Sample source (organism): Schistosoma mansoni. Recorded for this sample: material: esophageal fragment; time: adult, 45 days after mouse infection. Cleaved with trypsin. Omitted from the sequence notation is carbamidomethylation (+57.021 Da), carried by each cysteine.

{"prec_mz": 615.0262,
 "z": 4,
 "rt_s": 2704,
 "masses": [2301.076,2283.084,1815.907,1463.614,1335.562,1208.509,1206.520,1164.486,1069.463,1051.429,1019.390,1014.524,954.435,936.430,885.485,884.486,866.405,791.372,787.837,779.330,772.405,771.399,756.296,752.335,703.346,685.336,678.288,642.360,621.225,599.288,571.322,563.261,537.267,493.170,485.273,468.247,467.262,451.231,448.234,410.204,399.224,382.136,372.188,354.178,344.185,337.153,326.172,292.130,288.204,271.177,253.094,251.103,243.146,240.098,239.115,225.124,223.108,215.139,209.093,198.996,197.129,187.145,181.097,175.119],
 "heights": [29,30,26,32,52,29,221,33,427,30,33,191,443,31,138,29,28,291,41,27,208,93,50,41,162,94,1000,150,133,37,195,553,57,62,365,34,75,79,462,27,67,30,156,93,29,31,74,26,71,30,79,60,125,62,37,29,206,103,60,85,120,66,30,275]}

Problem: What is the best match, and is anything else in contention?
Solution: NKEIMSYQQEHDYIDDCLR
Certainty: secure, 99%
Alternative assignments: -

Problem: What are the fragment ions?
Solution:
y1: 175.12
int SY-CO: 223.11
b2: 243.15
int SY: 251.10
int HD: 253.09
y2-NH3: 271.18
y2: 288.20
int YQ: 292.13
b3-H2O: 354.18
b3: 372.19
int EHD: 382.14
y3: 448.23
b4-H2O: 467.26
b4-NH3: 468.25
b4: 485.27
y4: 563.26
b5-NH3: 599.29
y5: 678.29
b6-H2O: 685.34
b6: 703.35
b12²⁺: 752.34
y12-NH3²⁺: 787.84
y6: 791.37
b7: 866.41
y7-H2O: 936.43
y7: 954.44
y8: 1069.46
y9: 1206.52
y10: 1335.56
y11: 1463.61
Another precursor seems to contribute: LTELEAPLADR (2+), giving b2 215.14, y5 571.32, y6 642.36, y7 771.40, y8 884.49